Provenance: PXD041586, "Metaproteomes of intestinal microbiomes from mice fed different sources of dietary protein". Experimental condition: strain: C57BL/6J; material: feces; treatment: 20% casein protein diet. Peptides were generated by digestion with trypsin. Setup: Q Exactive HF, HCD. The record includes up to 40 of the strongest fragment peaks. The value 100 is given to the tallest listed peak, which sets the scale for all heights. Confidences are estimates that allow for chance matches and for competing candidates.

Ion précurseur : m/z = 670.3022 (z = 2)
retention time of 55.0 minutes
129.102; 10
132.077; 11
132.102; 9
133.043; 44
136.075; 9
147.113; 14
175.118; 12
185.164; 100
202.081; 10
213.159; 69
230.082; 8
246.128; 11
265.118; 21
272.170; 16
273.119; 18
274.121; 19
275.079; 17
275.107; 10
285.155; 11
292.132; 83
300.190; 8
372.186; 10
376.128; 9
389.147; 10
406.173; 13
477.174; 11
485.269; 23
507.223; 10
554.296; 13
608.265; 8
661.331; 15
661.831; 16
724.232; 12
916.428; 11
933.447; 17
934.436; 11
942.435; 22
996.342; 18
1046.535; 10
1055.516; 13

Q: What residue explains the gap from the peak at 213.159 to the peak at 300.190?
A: With a residue mass of 87.032, serine (S) matches the gap of 87.031.

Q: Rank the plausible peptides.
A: IVSNASC(cam)TTNC(cam)L, 0.99

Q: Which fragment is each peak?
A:
y1: 132.102
C(cam) immonium: 133.043
a2: 185.164
int SN: 202.081
b2: 213.159
int SNA: 273.119
y2-18: 274.121
int NC(cam): 275.079
y2: 292.132
b3: 300.190
int VSNA: 372.186
int TNC(cam): 376.128
y3-17: 389.147
y3: 406.173
int C(cam)TTN: 477.174
b5: 485.269
y4: 507.223
b6-18: 554.296
y5: 608.265
b9: 934.436

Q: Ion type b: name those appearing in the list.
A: b2, b3, b5 and b9.

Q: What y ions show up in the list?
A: y1, y2, y3, y4 and y5.

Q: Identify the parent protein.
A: Glyceraldehyde-3-phosphate dehydrogenase 1, cytosolic (GAPC1, Q0J8A4, Oryza sativa), residues 148 to 159; number of other genes with the same peptide: 56.

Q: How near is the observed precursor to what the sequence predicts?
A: The error is -0.7 ppm relative to the theoretical m/z of 670.3027.